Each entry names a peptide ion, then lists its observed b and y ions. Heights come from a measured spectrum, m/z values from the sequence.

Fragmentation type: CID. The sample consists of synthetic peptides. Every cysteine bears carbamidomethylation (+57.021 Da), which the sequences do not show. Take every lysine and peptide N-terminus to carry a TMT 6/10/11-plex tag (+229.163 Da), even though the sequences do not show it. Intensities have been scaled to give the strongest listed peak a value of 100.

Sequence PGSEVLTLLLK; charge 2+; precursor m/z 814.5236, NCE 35
376.276: 73 [y1+]
384.244: 10 [b2+]
471.276: 16 [b3+]
489.360: 67 [y2+]
514.868: 4 [y7++]
579.389: 3 [y8++]
600.319: 76 [b4+]
602.444: 67 [y3+]
622.905: 4 [y9++]
651.416: 55 [y10++]
699.387: 100 [b5+]
715.528: 54 [y4+]
816.576: 2 [y5+]
913.519: 54 [b7+]
929.660: 57 [y6+]
1026.603: 43 [b8+]
1028.728: 51 [y7+]
1139.687: 79 [b9+]
1157.771: 16 [y8+]
1244.803: 11 [y9+]
1252.771: 42 [b10+]
1301.824: 7 [y10+]

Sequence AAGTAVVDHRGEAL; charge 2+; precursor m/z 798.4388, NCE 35
301.207: 3 [b1+]
372.244: 3 [b2+]
429.266: 2 [b3+]
530.314: 4 [b4+]
545.304: 2 [y5+]
584.309: 1 [y11++]
601.351: 9 [b5+]
604.341: 6 [b10++]
632.852: 1 [b11++]
648.339: 3 [y13++]
682.363: 100 [y6+]
697.373: 11 [b12++]
700.419: 13 [b6+]
732.891: 8 [b13++]
799.488: 1 [b7+]
896.458: 5 [y8+]
914.514: 87 [b8+]
995.527: 2 [y9+]
1051.573: 1 [b9+]
1066.564: 3 [y10+]
1224.633: 3 [y12+]
1295.670: 3 [y13+]

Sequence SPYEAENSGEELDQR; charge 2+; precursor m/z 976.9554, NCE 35
303.178: 37 [y2+]
317.202: 11 [b1+]
418.204: 2 [y3+]
531.289: 7 [y4+]
577.318: 5 [b3+]
660.331: 12 [y5+]
688.800: 1 [y12++]
706.361: 23 [b4+]
777.398: 10 [b5+]
789.374: 2 [y6+]
818.858: 6 [y14++]
846.395: 7 [y7+]
906.441: 19 [b6+]
933.427: 9 [y8+]
1020.484: 8 [b7+]
1047.470: 18 [y9+]
1107.516: 6 [b8+]
1164.537: 3 [b9+]
1176.513: 10 [y10+]
1247.550: 25 [y11+]
1293.580: 15 [b10+]
1376.592: 6 [y12+]
1422.622: 15 [b11+]
1535.706: 6 [b12+]
1539.656: 3 [y13+]
1636.708: 39 [y14+]
1650.733: 100 [b13+]
1778.792: 6 [b14+]

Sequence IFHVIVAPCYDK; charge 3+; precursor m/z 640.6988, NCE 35
314.194: 10 [b3++]
363.729: 26 [b4++]
376.276: 6 [y1+]
407.702: 3 [y4++]
420.271: 2 [b5++]
456.228: 90 [y5++]
469.805: 86 [b6++]
490.323: 3 [b2+]
491.747: 25 [y6++]
505.323: 100 [b7++]
541.281: 2 [y7++]
553.850: 2 [b8++]
597.823: 4 [y8++]
627.382: 8 [b3+]
654.366: 11 [y3+]
715.397: 4 [b10++]
726.450: 7 [b4+]
814.397: 5 [y4+]
839.534: 5 [b5+]
911.449: 74 [y5+]
938.602: 10 [b6+]
982.487: 14 [y6+]
1009.640: 30 [b7+]
1081.555: 5 [y7+]

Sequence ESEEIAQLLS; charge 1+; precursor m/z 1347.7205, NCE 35
446.245: 2 [b2+]
575.287: 8 [b3+]
704.330: 30 [b4+]
817.414: 32 [b5+]
888.451: 33 [b6+]
1016.510: 86 [b7+]
1129.594: 100 [b8+]
1242.678: 94 [b9+]

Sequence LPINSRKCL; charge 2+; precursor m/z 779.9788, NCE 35
343.254: 34 [b1+]
440.307: 2 [b2+]
553.391: 3 [b3+]
608.855: 55 [y8++]
634.416: 6 [b7++]
649.390: 8 [y3+]
667.434: 4 [b4+]
714.432: 24 [b8++]
754.466: 1 [b5+]
805.492: 2 [y4+]
892.524: 4 [y5+]
910.567: 4 [b6+]
1006.567: 5 [y6+]
1119.651: 2 [y7+]
1216.703: 100 [y8+]

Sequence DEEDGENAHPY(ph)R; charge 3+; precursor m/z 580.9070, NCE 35
175.119: 5 [y1+]
209.578: 2 [y2++]
258.104: 2 [y3++]
326.634: 10 [y4++]
345.197: 5 [b1+]
362.152: 4 [y5++]
418.149: 6 [y2+]
419.174: 11 [y6++]
474.240: 8 [b2+]
483.695: 4 [y7++]
512.206: 40 [y8++]
515.201: 100 [y3+]
569.719: 28 [y9++]
603.282: 8 [b3+]
613.760: 18 [b9++]
634.241: 4 [y10++]
652.260: 17 [y4+]
662.286: 6 [b10++]
698.762: 4 [y11++]
718.309: 33 [b4+]
723.297: 5 [y5+]
775.331: 7 [b5+]
783.801: 5 [b11++]
837.340: 3 [y6+]
904.373: 13 [b6+]
1018.416: 6 [b7+]
1089.453: 21 [b8+]

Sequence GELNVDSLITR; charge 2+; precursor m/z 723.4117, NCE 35
287.192: 3 [b1+]
389.251: 2 [y3+]
402.235: 3 [y7++]
416.234: 16 [b2+]
502.335: 2 [y4+]
515.798: 3 [y9++]
529.318: 8 [b3+]
580.320: 3 [y10++]
589.367: 100 [y5+]
643.361: 28 [b4+]
704.394: 7 [y6+]
742.430: 7 [b5+]
803.462: 4 [y7+]
857.457: 93 [b6+]
917.505: 8 [y8+]
944.489: 9 [b7+]
1030.589: 13 [y9+]
1057.573: 12 [b8+]
1159.632: 4 [y10+]
1170.657: 7 [b9+]
1271.704: 5 [b10+]